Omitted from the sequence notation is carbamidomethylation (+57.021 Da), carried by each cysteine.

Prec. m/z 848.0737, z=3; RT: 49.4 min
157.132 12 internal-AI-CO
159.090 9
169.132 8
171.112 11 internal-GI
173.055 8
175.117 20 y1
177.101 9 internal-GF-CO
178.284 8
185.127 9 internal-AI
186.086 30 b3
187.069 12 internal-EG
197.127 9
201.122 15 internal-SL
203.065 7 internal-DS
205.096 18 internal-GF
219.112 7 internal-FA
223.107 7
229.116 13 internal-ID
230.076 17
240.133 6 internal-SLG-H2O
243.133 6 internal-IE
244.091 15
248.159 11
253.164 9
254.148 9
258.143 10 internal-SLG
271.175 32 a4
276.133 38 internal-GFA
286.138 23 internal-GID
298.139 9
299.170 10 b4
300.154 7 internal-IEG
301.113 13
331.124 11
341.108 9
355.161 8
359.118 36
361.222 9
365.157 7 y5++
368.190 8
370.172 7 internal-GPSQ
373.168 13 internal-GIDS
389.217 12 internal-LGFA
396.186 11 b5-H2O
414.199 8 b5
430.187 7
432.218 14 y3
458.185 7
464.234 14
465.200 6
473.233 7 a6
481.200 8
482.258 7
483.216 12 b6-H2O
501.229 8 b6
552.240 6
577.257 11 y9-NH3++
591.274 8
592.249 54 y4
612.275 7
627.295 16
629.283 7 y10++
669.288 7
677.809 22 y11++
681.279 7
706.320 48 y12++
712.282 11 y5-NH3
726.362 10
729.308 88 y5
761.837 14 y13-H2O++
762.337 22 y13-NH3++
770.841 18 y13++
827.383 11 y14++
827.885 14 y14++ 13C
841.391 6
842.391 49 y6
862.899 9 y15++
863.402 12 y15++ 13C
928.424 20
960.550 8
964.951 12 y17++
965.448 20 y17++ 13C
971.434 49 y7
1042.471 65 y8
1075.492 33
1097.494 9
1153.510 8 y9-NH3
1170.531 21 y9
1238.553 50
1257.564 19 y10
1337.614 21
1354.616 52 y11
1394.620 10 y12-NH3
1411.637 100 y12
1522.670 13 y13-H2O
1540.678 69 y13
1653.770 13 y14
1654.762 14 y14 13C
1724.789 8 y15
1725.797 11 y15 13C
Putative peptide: GAGIDSLGFAIEGPSQAEIHCQER, 99%
Mods: only the fixed ones
Formula: C107H168N32O38S
Theoretical neutral mass: 2541.1918 Da
Explained intensity: 73%
Cleavages seen: 19 of 23
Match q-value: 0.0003
Measured neutral mass: 2541.199 Da
Residues whose order the peaks leave open: G1-G3, G8-F9, Q22-E23
Likely co-fragmented peptide: DGGEVYFSDVYTDTK, 2+, precursor 848.37. Ions: b2 173.055, b3 230.076, y2 248.159, b4 359.118, b5 458.185, y4 464.234, y5 627.295, y6 726.362, y7 841.391, y8 928.424, y9 1075.492, y10 1238.553, y11 1337.614

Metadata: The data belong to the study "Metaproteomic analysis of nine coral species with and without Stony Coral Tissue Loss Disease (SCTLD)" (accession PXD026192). Digest: trypsin. Spectra were acquired on Orbitrap Fusion Lumos.